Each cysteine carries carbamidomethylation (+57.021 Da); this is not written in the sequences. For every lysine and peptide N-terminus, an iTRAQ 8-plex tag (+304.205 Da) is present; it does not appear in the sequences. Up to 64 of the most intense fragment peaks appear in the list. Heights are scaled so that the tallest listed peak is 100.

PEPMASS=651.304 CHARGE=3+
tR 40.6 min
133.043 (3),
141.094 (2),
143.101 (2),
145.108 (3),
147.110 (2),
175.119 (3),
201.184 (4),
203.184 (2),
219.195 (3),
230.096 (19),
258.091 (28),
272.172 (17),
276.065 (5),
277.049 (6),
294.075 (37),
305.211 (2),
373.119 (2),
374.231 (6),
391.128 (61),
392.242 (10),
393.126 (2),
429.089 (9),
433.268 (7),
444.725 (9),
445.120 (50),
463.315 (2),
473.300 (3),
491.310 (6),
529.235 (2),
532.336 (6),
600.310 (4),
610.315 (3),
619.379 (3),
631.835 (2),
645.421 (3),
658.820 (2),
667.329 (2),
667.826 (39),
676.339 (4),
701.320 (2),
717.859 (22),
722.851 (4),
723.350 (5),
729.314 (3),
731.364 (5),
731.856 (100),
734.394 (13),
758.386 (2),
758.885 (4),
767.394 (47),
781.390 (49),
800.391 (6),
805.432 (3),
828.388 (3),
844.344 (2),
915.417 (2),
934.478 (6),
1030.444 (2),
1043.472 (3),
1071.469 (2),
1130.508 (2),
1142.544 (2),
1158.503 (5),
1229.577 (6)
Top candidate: SVQDAEERDQVPCD [very strong]
Mods: only the fixed ones
Formula: C71[13C]7H126N23[15N]O32S
Monoisotopic mass: 1950.8896 Da
Matched intensity: 60%
Cleavages seen: 10 of 13
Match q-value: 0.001
Protein: Protein SHQ1 homolog (Shq1, A6IBH9)
Precursor neutral mass: 1950.890 Da
Identified fragments: 731.86 is b10(2+) | 391.13 is y3 | 781.39 is b11(2+) | 667.83 is b9(2+) | 294.08 is y2 | 258.09 is int PC | 230.10 is int PC-CO | 734.39 is b4 | 392.24 is b1 | 491.31 is b2 | 934.48 is b6 | 723.35 is b10-NH3(2+) | 276.07 is y2-H2O | 722.85 is b10-H2O(2+) | 133.04 is imm. C(cam) | 473.30 is b2-H2O | 610.32 is b8(2+) | 805.43 is b5 | 529.24 is int ERDQ | 463.32 is a2 | 658.82 is b9-H2O(2+) | 305.21 is tag ion | 373.12 is y3-H2O

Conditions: Origin (species): Rattus rattus. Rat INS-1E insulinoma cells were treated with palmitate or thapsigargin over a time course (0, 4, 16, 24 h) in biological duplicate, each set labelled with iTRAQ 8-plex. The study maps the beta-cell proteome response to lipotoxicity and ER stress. Conditions of this sample: material: INS-1E insulinoma cells; strain: INS-1E. The digest was prepared with trypsin. Spectra from LTQ Orbitrap Velos, fragmentation method HCD.